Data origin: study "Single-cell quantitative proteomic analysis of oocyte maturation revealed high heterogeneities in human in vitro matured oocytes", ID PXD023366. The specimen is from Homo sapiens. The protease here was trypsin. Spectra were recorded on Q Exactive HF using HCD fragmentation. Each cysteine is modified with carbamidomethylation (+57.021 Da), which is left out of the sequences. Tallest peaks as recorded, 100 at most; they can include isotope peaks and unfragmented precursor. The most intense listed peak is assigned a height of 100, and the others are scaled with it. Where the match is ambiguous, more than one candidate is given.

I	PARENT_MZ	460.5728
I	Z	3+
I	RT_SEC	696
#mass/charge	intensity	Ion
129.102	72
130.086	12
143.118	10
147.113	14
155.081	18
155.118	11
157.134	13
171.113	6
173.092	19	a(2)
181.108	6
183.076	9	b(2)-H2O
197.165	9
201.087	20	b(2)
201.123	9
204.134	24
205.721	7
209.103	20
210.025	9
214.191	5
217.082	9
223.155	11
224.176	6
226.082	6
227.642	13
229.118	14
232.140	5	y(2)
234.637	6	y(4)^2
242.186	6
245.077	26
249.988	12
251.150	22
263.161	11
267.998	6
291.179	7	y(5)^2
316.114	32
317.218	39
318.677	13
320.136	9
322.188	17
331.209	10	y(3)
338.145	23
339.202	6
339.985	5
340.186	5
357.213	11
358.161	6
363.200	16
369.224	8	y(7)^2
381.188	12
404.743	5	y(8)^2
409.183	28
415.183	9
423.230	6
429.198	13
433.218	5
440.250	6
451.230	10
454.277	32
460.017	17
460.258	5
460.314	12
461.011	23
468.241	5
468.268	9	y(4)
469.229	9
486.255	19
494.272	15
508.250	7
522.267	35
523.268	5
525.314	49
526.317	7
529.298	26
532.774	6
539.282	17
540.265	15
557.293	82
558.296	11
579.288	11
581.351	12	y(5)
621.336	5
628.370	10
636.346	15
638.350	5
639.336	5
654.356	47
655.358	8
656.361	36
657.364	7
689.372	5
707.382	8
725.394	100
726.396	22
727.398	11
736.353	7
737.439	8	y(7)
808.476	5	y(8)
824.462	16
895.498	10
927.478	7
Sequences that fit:
#1 EAENQAGVLHVGR: 90%
Modifications: none | Chemical formula: C57H94N20O20 | Error: +0.9 ppm | Explained intensity: 8% | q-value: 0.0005 | Organism: Homo sapiens
Probably mixed in: KLDEAVAEAHLGK [z=3] - 147.113 y(1), 204.134 y(2), 242.186 b(2), 317.218 y(3), 357.213 b(3), 454.277 y(4), 486.255 b(4), 525.314 y(5), 557.293 b(5), 654.356 y(6), 656.361 b(6), 725.394 y(7), 727.398 b(7), 824.462 y(8), 895.498 y(9), 927.478 b(9)